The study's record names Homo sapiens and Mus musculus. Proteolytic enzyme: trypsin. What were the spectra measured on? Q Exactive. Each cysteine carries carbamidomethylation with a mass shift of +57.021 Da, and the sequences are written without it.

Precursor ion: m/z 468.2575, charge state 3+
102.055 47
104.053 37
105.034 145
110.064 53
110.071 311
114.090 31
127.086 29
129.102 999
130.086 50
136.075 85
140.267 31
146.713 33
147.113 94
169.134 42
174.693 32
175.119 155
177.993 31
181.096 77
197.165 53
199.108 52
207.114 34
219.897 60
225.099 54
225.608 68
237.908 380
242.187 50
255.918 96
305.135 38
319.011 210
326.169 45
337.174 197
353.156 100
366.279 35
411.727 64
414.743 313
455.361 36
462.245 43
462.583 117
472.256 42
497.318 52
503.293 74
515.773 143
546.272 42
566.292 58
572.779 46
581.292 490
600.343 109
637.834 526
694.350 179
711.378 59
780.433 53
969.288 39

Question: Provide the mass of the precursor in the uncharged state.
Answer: Evaluating 3 × (m/z − 1.00728) gives 1401.751 Da.

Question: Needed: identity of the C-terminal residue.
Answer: It is arginine (R).

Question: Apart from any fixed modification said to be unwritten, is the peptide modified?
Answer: No.

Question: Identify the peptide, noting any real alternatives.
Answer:
- KLMSDNGVRVQR (almost certain, 99%)

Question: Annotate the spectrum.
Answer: 175.119 [y1] | 414.743 [y7^2+] | 472.256 [y8^2+] | 515.773 [y9^2+] | 581.292 [y10^2+] | 637.834 [y11^2+] | 242.187 [b2] | 572.779 [y10-NH3^2+] | 462.583 [precursor-NH3^3+] | 104.053 [imm M]